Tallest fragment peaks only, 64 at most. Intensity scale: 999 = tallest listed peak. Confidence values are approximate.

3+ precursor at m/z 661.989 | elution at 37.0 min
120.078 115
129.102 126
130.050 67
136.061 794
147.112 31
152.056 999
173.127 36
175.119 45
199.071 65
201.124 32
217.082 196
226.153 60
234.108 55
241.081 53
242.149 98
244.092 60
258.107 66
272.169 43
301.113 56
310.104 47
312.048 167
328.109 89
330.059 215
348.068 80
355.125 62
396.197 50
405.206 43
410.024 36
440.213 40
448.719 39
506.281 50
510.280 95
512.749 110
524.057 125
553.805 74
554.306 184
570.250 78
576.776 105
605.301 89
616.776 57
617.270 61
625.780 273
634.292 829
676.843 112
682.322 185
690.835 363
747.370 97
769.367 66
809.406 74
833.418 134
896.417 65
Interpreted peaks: 217.082 = y2-NH3; 226.153 = b2; 234.108 = y2; 396.197 = b7-H2O²⁺; 405.206 = b7²⁺; 440.213 = b8-NH3²⁺; 448.719 = b8²⁺; 512.749 = b9²⁺; 576.776 = b10²⁺; 625.780 = b11-NH3²⁺; 634.292 = b11²⁺; 682.322 = b12-NH3²⁺; 690.835 = b12²⁺; 747.370 = b13²⁺; 809.406 = b7
Possible peptides: {"KPFGHNQSQQDILQENT": "near certain, 99%"}
Modifications: none
Elemental formula: C84H130N26O30
Calculated monoisotopic mass: 1982.9446 Da
Backbone bonds with an ion: 9 of 16
Precursor neutral mass: 1982.945 Da
Peptide ends: one end was not made by the enzyme
Order not fixed by the main ion series: K1-P2, F3-Q7, Q14-E15, N16-T17

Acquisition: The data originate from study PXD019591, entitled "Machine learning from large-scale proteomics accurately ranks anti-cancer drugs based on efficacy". Organism: Homo sapiens. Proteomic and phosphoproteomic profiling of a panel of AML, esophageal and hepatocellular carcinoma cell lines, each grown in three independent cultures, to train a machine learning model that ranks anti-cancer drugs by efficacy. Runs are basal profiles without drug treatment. Sample conditions: material: cancer cell line. Digestion was done with trypsin. Recorded on Q Exactive Plus.